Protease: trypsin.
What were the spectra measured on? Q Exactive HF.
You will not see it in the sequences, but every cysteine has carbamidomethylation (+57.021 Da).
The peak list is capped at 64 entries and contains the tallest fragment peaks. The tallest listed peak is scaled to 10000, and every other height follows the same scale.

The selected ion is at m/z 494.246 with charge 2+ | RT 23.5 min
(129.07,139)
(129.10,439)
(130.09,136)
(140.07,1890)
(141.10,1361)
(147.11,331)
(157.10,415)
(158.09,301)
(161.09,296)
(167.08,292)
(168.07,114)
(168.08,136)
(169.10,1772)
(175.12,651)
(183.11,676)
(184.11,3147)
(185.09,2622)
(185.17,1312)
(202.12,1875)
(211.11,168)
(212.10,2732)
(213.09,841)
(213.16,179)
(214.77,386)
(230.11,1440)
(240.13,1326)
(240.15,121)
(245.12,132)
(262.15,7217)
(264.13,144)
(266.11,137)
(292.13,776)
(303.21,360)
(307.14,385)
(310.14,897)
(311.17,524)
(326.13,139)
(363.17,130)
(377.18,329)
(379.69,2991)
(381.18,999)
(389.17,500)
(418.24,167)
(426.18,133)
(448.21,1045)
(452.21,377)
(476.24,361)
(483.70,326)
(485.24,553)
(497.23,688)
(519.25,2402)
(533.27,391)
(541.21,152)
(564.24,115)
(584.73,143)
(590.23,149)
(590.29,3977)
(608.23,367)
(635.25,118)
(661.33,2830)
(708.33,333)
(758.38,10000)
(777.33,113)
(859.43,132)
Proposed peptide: QTPAAAADSR (almost certain)
Elemental formula: C39H66N14O16
Measured neutral mass: 986.477 Da
Peak annotations:
* 758.38 = y8
* 262.15 = y2
* 590.29 = y6
* 379.69 = y8++
* 661.33 = y7
* 212.10 = b2-H2O
* 519.25 = y5
* 202.12 = a2
* 169.10 = internal PA
* 230.11 = b2
* 141.10 = internal PA-CO
* 240.13 = internal PAA
* 448.21 = y4
* 381.18 = b4-NH3
* 310.14 = b3-NH3
* 213.09 = b2-NH3
* 497.23 = internal PAAAAD
* 175.12 = y1
* 485.24 = precursor-H2O++
* 311.17 = internal PAAA
* 452.21 = b5-NH3
* 708.33 = b8-H2O
* 377.18 = y3
* 158.09 = y1-NH3
* 245.12 = y2-NH3
* 859.43 = y9